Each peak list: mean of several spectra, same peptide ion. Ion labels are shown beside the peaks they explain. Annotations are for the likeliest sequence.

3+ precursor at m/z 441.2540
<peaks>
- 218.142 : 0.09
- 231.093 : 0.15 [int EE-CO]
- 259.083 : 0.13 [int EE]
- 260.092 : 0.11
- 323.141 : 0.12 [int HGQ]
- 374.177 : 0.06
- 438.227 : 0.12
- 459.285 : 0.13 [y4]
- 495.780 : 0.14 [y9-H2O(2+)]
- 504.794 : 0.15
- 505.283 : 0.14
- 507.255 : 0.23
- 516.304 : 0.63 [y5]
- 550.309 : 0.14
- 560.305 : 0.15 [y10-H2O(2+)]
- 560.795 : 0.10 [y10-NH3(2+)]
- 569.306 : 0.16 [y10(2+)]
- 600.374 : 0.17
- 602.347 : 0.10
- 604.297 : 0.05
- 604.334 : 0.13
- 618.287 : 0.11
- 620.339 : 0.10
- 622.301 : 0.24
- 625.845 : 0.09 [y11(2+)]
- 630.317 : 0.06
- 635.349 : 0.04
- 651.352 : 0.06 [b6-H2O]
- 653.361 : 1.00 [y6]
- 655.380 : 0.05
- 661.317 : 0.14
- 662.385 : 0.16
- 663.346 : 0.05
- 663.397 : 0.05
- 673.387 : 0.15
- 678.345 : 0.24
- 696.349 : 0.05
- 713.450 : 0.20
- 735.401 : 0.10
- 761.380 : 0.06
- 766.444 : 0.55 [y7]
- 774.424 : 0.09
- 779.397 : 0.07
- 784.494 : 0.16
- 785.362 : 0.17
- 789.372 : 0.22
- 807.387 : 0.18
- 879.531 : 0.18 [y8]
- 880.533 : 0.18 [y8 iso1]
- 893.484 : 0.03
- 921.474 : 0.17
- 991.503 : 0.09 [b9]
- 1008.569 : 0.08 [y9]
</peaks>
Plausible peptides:
* ALEEIIHGQLAK (prob. 99%)
PTMs: none | Bond coverage: 9 of 11

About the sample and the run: Origin (species): Zea mays. The fragmentation method was CID.